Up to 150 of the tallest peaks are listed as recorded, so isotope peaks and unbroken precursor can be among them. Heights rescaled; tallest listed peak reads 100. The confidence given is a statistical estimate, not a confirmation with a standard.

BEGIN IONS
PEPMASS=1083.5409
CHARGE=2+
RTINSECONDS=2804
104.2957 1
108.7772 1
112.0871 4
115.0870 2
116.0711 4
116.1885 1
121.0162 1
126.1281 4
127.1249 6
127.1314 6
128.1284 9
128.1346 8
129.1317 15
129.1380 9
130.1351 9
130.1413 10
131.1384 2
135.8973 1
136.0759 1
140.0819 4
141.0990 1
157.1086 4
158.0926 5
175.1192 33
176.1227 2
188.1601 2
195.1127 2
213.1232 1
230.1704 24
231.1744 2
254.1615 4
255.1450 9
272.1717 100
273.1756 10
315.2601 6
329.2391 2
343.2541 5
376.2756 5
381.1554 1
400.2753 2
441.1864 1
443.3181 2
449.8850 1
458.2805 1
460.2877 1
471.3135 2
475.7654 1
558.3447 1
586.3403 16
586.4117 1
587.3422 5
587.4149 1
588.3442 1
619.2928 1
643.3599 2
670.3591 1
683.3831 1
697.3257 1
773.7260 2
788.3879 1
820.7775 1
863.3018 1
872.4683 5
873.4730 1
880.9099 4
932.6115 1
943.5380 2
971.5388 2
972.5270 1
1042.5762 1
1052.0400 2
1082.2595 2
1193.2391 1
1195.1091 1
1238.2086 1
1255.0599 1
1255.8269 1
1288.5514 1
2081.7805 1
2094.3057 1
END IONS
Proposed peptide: [TMT6plex]-IGADGTQVAM[Oxidation]VQFTDDPR
Probability: 0.99
Elemental formula: C89[13C]4H149N24[15N]O32S
Precursor mass error: +2.2 ppm
Bond coverage: 10 of 17
Order taken from the database: T6-Q7, M10-D16
Fragment assignments: y1+ 175.1192 | y2+ 272.1717 | b1+ 343.2541 | b2+ 400.2753 | b3+ 471.3135 | b4+ 586.3403 | b5+ 643.3599 | b7+ 872.4683 | b8+ 971.5388 | b9+ 1042.5762 | y1-H2O+ 157.1086 | y1-NH3+ 158.0926 | y2-H2O+ 254.1615 | y2-NH3+ 255.1450 | a1+ 315.2601 | a3+ 443.3181 | a4+ 558.3447 | a8+ 943.5380 | R-NH3 immonium 112.0871 | intact tag 230.1704 | tag reporter 126.1281 | tag reporter 127.1249 | tag reporter 127.1314 | tag reporter 128.1284 | tag reporter 128.1346 | tag reporter 129.1317 | tag reporter 129.1380 | tag reporter 130.1351 | tag reporter 130.1413 | tag reporter 131.1384 | y1+ iso1 176.1227 | intact tag iso1 231.1744 | y2+ iso1 273.1756 | b4+ iso1 587.3422 | b4+ iso2 588.3442 | b7+ iso1 873.4730

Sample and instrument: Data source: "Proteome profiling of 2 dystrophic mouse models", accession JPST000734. The sample originates from Mus musculus. Recorded for this sample: strain: C57BL/6 background; material: tibialis anterior muscle; health: mixed: healthy and Duchenne muscular dystrophy models; multiplexed genotypes: wild type, mdx, mdx52 (3 mice each); fraction: IEF fraction 07. The digest was prepared with trypsin. Instrument: Q Exactive, HCD.